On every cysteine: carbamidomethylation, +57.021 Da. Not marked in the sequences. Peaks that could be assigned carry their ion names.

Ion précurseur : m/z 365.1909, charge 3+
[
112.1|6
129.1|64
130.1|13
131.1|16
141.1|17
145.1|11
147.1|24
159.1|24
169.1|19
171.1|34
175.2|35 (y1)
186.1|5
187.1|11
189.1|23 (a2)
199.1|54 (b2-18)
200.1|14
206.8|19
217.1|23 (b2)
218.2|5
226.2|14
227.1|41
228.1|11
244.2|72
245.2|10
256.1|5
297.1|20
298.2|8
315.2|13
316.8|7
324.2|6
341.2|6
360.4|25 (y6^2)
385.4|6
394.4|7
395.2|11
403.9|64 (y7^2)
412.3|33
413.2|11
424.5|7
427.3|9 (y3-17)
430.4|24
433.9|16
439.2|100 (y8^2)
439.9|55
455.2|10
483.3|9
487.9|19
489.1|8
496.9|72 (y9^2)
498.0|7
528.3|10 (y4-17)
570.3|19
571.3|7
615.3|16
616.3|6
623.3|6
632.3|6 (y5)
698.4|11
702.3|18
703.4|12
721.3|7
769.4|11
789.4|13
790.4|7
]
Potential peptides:
1. TDASSSTLRR (99%)
Calculated mass: 1092.5523 Da; Share of listed intensity explained: 33%; Backbone bonds with an ion: 6 of 9; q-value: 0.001; Residues whose order the peaks leave open: S6-R9

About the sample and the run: This sample is of Mus musculus origin. Conditions of this sample: material: foetal testis; time: embryonic day 16.5; genotype: Spocd1 HA-tagged (Spocd1HA/+); treatment: benzonase; extract: anti-HA immunoprecipitation. The enzyme used for digestion was trypsin. Instrument: Orbitrap Fusion Lumos, HCD. MS2 resolution: low (0.5 m/z tolerance).